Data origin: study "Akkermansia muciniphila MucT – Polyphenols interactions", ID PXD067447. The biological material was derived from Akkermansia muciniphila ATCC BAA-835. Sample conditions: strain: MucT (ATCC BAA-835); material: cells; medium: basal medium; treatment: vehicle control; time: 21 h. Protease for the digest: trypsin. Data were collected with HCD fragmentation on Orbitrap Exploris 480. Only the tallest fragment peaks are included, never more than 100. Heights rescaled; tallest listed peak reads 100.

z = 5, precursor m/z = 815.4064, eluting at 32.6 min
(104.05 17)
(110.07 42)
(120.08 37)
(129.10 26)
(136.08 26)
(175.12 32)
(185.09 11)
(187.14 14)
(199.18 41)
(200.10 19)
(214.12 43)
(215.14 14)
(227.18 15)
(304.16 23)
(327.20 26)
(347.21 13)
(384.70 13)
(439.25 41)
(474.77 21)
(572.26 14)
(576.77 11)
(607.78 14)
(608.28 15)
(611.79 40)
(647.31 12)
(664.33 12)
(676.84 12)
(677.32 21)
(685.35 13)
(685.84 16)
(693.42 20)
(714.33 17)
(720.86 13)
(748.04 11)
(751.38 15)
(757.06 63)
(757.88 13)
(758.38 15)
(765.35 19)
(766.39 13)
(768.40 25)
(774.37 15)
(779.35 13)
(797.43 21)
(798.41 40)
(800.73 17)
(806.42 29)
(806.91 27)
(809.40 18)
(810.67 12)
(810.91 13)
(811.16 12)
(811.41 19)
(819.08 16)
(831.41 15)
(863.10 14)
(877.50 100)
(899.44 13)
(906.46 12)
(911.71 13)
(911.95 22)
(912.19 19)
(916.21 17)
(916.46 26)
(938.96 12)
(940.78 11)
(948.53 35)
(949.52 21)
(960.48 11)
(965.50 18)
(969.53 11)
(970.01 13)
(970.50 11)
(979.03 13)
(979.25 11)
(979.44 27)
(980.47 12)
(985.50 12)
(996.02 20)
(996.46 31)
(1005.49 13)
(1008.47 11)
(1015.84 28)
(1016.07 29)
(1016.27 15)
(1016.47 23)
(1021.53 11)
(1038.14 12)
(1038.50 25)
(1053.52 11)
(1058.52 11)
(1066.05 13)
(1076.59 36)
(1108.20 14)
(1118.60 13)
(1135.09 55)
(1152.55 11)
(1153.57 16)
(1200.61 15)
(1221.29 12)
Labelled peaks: y8+ at 877.50, y21+++ at 757.06, y21++ at 1135.09, b2+ at 214.12, immonium H at 110.07, y8++ at 439.25, immonium F at 120.08, y9+ at 948.53, y1+ at 175.12, immonium Y at 136.08, b3+ at 327.20, GFV internal at 304.16, y9++ at 474.77, y6+ at 693.42, y22+++ at 800.73, immonium M at 104.05, b13++ at 714.33, y22++ at 1200.61, b14-NH3++ at 779.35, y6++ at 347.21
Ranked matches:
- VNLIGEHTDYNNGFVMPMALDNHC[+71.0371]VVAVAPSPVGKHR (very low, 30%)
Observed mass: 4071.996 Da